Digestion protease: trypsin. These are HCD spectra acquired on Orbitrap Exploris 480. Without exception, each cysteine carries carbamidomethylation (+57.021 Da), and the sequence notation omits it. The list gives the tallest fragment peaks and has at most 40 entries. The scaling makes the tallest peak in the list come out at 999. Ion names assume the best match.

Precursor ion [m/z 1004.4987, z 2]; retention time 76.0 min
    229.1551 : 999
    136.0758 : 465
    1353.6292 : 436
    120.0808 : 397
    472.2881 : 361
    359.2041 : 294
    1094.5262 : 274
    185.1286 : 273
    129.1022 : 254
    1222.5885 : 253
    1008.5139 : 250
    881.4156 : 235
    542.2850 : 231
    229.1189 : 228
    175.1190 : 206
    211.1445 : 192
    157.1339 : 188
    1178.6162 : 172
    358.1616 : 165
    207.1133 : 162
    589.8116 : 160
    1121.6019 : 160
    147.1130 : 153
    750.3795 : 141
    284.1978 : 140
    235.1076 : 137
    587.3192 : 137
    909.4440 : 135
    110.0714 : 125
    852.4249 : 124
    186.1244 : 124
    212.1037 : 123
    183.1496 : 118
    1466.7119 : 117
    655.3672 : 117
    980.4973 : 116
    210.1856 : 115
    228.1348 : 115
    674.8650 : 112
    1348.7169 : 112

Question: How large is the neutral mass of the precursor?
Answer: From (m/z − 1.00728) × 2 we get 2006.983 Da.

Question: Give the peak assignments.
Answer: 175.1190 = y1; 359.2041 = y3; 472.2881 = y4; 587.3192 = y5; 750.3795 = y6; 881.4156 = y7; 980.4973 = y8; 1094.5262 = y9; 1222.5885 = y10; 1353.6292 = y11; 1466.7119 = y12; 185.1286 = b2; 284.1978 = b3; 542.2850 = b5; 655.3672 = b6; 157.1339 = a2; 183.1496 = internal LP-28; 211.1445 = internal LP; 229.1189 = internal VE; 358.1616 = internal VEE; 136.0758 = immonium Y

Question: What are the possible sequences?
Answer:
  AIVEEIMQNVMYDLPSR: 99%

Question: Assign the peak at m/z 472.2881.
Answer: That peak, m/z 472.2881, is y4: the last 4 residues (LPSR), charge 1+.